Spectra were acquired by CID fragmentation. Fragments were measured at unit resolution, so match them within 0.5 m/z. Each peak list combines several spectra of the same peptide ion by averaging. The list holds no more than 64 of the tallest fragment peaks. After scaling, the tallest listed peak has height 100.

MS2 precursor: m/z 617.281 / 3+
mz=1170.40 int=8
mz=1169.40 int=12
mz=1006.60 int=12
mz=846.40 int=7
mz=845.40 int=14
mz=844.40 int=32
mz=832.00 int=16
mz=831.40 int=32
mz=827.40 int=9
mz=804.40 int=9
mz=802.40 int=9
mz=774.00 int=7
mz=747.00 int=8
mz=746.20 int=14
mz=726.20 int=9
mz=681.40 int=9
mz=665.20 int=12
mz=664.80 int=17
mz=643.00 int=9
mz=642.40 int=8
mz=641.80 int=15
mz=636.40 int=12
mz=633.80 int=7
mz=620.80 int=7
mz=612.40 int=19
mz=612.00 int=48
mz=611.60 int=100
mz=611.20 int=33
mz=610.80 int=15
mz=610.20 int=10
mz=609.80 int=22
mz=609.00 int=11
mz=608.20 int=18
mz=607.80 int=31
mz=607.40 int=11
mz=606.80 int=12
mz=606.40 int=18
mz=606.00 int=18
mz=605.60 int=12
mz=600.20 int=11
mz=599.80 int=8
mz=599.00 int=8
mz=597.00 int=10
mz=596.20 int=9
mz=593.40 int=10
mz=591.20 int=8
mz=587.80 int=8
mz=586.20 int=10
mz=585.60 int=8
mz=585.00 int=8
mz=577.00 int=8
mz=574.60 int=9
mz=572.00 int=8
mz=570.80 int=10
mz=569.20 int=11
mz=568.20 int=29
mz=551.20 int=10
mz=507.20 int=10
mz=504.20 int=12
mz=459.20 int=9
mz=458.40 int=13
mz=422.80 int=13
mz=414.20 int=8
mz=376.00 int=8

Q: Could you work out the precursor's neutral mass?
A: Using (m/z − 1.00728) × 3, the mass is 1848.821 Da.

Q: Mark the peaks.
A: y4+ 568.20; y5+ +I 681.40; y6+ +Y 844.40; y6++ 422.80; y9++ +PC[+57.0215]I 607.80; y10++ +N 664.80; y11++ +Y 746.20; y13++ +AV 831.40; b6+ 636.40; b9+ +PC[+57.0215]I 1006.60; b10+ +Y 1169.40; b10++ 585.60; b11++ +I 641.80; y9-H2O++ 599.00; b5-H2O+ or b9++ 504.20; precursor-H2O+++ 611.60; y4+ 13C 569.20; y6+ 13C 845.40; b10+ 13C 1170.40

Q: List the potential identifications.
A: TSAVYNPC[+57.0215]IYIC[+57.0215]M[+15.9949]NK (0.99)

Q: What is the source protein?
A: Rhodopsin (rho, P35359), residues 297 to 311.